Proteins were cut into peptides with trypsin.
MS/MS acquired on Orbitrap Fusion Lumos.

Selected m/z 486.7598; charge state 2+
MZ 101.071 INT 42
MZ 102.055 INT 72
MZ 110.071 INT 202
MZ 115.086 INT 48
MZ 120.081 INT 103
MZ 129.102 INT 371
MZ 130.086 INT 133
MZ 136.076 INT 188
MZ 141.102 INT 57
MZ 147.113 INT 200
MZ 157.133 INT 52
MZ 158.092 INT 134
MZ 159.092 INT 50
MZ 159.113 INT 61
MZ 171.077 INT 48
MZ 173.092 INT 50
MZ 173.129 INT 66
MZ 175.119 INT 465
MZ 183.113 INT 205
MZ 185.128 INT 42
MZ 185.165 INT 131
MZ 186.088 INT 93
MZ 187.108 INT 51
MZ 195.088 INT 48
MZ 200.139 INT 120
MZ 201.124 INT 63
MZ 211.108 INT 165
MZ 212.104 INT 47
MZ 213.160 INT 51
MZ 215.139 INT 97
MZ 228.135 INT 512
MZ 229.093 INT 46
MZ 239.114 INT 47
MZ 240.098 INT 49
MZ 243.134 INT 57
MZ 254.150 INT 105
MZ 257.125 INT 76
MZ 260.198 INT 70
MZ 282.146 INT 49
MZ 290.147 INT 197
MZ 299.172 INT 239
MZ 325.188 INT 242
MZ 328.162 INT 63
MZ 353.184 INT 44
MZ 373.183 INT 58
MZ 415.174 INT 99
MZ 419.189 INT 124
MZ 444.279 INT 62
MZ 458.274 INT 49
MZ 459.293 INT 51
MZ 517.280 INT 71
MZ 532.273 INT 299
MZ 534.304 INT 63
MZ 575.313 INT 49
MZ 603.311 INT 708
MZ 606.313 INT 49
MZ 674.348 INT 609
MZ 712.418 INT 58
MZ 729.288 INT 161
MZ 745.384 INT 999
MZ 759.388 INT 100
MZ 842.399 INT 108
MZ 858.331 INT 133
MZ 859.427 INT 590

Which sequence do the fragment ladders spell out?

With a charge of 2+, the precursor at m/z 486.7598 amounts to 971.505 Da as a neutral molecule.

y ions read from the C-terminal end; the starting point is water plus a proton (19.018):
y1 175.119: +156.101 = R
y2 290.147: +115.028 = D
y3 419.189: +129.042 = E
y4 532.273: +113.084 = L/I
y5 603.311: +71.038 = A
y6 674.348: +71.037 = A
y7 745.384: +71.036 = A
y8 859.427: +114.043 = N
MH+ - last y ion: 113.09 = L/I

b ladder, starting at 1.007 for a proton, read from the N-terminus:
b2 228.135: +227.128 = a gap (could be A + R, or L/I + N, or Q + V, in either order)
b3 299.172: +71.037 = A

The peptide that matches is INAAAIEDR, with a calculated mass of 971.504 Da. Telling L from I takes more than these masses.

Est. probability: 0.99
Fragment ions:
immonium E: 102.055
internal AI-CO: 157.133
y(1)-NH3: 158.092
y(1): 175.119
internal AI: 185.128
internal NA: 186.088
a(2): 200.139
b(2)-NH3: 211.108
internal IE-CO: 215.139
b(2): 228.135
internal IE: 243.134
internal NAA: 257.125
b(3)-NH3: 282.146
y(2): 290.147
b(3): 299.172
internal NAAA: 328.162
b(4)-NH3: 353.184
y(3): 419.189
y(4): 532.273
y(5): 603.311
y(6): 674.348
y(7): 745.384
y(8)-NH3: 842.399
y(8): 859.427